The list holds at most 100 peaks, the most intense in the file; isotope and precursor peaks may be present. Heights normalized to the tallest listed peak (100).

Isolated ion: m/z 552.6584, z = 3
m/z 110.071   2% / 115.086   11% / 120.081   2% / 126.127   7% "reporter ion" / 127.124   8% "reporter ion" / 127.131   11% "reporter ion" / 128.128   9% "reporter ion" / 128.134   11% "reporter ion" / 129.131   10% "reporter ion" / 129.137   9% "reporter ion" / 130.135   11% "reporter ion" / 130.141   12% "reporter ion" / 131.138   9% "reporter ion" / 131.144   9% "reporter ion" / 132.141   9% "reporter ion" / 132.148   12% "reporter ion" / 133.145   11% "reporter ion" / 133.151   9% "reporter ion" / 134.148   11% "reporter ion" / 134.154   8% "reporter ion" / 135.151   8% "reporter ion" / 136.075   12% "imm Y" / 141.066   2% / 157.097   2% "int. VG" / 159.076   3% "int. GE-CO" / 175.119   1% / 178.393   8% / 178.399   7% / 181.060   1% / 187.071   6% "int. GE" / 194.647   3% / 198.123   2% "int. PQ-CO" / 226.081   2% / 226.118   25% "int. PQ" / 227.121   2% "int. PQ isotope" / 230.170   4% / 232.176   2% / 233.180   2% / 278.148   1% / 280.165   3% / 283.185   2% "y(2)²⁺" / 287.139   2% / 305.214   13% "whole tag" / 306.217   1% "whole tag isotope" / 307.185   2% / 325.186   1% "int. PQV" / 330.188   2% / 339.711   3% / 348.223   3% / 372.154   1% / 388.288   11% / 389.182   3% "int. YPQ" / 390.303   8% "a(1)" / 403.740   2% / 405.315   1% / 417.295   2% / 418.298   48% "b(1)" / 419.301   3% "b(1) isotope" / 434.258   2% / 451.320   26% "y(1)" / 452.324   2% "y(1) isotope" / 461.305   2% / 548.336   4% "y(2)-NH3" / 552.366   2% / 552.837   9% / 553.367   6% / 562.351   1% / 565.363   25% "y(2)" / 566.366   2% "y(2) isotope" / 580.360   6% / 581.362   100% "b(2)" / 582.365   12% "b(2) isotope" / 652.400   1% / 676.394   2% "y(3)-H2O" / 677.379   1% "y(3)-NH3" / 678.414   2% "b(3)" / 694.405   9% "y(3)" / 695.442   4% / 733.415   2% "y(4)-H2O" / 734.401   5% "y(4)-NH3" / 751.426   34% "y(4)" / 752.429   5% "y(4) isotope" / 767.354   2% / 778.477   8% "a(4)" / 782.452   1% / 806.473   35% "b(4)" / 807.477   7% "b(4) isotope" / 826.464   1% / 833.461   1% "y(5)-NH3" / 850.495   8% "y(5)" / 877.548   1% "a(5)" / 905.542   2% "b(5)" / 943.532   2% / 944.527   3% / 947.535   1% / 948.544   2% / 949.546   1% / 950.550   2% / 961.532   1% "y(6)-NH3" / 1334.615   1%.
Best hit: [TMTpro]-IYPQVGENK[TMTpro], probability 99%
Error: -0.4 ppm | Share of listed intensity explained: 82% | Observed mass: 1654.953 Da | Residues the ladder does not order: none

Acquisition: The sample material stems from Saccharomyces cerevisiae. Cells harvested by centrifugation, rinsed with 20% TCA, digested, TMT-labelled and multiplexed; proteome and phosphopeptide-enriched fractions analysed on Orbitrap Fusion Lumos and Orbitrap Eclipse. The sample: strain: W303; material: cells; genotype: wild type; medium: YEPD (yeast extract, peptone, glucose); method: TMT isobaric labelling. Proteolysis: trypsin. Acquired with HCD fragmentation.